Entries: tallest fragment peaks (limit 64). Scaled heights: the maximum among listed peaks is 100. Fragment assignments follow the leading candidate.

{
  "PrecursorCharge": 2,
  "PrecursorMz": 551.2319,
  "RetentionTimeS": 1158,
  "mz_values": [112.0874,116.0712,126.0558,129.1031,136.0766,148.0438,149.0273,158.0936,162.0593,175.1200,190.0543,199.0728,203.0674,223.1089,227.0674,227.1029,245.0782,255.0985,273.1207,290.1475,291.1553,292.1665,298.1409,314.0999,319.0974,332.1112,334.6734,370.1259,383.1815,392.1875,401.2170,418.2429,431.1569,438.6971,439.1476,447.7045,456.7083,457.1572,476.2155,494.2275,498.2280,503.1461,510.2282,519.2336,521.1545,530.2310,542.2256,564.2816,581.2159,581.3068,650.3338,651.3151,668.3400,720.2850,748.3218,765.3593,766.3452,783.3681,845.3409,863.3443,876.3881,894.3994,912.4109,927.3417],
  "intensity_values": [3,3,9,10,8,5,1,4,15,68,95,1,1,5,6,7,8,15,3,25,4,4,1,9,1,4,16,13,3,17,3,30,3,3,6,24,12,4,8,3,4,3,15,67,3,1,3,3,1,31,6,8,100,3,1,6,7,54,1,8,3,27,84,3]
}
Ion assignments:
175.1200	y1 +R
290.1475	y2 +D
418.2429	y3 +K
581.3068	y4 +Y
291.1553	y4(2+)
668.3400	y5 +S
334.6734	y5(2+)
783.3681	y6 +D
392.1875	y6(2+)
912.4109	y7 +E
456.7083	y7(2+)
190.0543	b1 +[Acetyl]-M[Oxidation]
319.0974	b2 +E
521.1545	b4 +DS
927.3417	b7 +YKD
158.0936	y1-NH3
273.1207	y2-NH3
401.2170	y3-NH3
564.2816	y4-NH3
650.3338	y5-H2O
651.3151	y5-NH3
765.3593	y6-H2O
766.3452	y6-NH3
383.1815	y6-H2O(2+)
894.3994	y7-H2O
447.7045	y7-H2O(2+)
255.0985	b2-CH4SO
370.1259	b3-CH4SO
457.1572	b4-CH4SO
503.1461	b4-H2O
748.3218	b6-CH4SO
863.3443	b7-CH4SO
162.0593	a1
519.2336	prec-CH4SO(2+)
542.2256	prec-H2O(2+)
203.0674	int. DS
227.0674	int. ED-H2O
245.0782	int. ED
292.1665	int. YK
314.0999	int. EDS-H2O
332.1112	int. EDS
494.2275	int. DSYK
112.0874	imm(R-NH3)
136.0766	imm(Y)
First choice: [Acetyl]-M[Oxidation]EDSYKDR - near certain, 99%
Modifications: acetylation on the N-terminus and oxidation on M1
Formula: C44H68N12O19S
Calculated monoisotopic mass: 1100.4444 Da
Matched intensity: 90%
Backbone bonds with an ion: 7 of 7
Source protein: Synaptic vesicle glycoprotein 2C (SV2C, Q496J9)
Organism: Homo sapiens
Observed mass: 1100.449 Da

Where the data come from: The sample was obtained from Homo sapiens. The peptides come from proteins digested with trypsin. The spectra were recorded with HCD fragmentation.